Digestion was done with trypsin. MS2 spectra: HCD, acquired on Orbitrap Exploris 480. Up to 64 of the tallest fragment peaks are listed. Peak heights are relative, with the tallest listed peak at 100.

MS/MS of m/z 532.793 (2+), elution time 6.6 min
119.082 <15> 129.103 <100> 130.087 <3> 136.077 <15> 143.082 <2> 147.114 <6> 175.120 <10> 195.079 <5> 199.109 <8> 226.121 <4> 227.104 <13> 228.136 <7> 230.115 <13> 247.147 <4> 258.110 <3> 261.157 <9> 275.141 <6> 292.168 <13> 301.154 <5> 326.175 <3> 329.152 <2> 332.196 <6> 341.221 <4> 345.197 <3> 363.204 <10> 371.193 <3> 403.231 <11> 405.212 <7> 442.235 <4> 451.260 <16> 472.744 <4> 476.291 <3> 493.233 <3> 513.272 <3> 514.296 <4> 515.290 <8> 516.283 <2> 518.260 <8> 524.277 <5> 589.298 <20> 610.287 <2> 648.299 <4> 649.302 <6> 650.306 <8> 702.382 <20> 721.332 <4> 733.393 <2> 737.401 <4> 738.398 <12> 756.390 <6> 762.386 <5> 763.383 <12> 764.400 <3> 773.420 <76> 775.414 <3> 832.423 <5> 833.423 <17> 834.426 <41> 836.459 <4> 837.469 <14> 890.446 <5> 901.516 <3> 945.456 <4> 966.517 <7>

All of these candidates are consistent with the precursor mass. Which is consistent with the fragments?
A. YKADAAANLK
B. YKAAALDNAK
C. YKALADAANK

C; YKALADAANK. Number of matched b and y ions: 8 for A, 9 for B and 14 for C.

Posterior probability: 99%
Peak annotations:
  129.103 y1-18
  773.420 y8
  589.298 y6
  702.382 y7
  451.260 y9^2
  136.077 immonium Y
  292.168 b2
  403.231 y4
  363.204 b3
  261.157 y2
  518.260 y5
  275.141 b2-17
  756.390 y8-17
  332.196 y3
  147.114 y1
  524.277 parent-17^2
  901.516 y9
  258.110 ADA internal
  371.193 ALAD internal
  130.087 y1-17
  345.197 b3-18
  476.291 b4
  733.393 b7